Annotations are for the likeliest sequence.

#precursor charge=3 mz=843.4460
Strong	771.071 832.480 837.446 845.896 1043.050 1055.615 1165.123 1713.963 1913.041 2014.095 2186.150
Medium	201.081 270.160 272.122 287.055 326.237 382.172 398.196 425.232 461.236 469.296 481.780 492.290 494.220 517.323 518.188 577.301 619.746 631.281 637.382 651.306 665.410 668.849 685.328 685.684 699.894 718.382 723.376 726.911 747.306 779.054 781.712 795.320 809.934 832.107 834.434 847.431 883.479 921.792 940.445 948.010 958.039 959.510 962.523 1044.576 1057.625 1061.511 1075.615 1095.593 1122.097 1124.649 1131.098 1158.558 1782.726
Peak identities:
| m/z | ion |
|---|---|
| 272.12 | b3 |
| 718.38 | y12-NH3++ |
| 726.91 | y12++ |
| 832.48 | y7 |
| 837.45 | p-H2O+++ |
| 948.01 | y16-H2O++ |
| 1043.05 | y18++ |
| 1913.04 | y16 |
| 2014.10 | y17 |
| 2186.15 | y19 |
Potential peptides:
#1 EAAATATAEFLQLHLESVEELKK [90%]
Modifications: none
Chemical formula: C112H182N28O38
Monoisotopic mass: 2527.3170 Da
Error: -0.3 ppm
Intensity explained: 28%
Taxon: Mus musculus
Neutral mass: 2527.316 Da
Order taken from the database: E1-A3, A8-L11, Q12-E16, S17-K23

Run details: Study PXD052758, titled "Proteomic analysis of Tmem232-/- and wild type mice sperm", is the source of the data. The sample under study is from Mus musculus. The study asks how loss of the transmembrane protein TMEM232 causes immotile, malformed sperm and male infertility in mice. Sperm from caudal epididymides of three Tmem232 knockout and three wild-type adult mice were compared by TMT-labelled quantitative proteomics. Conditions of this sample: material: sperm from caudal epididymis; time: 8 weeks old; multiplexed genotypes: Tmem232 knockout and wild type. Proteolysis: trypsin. Acquisition was done on timsTOF Pro. Multiply charged fragments may be listed at their singly charged m/z, since the data were charge-deconvoluted.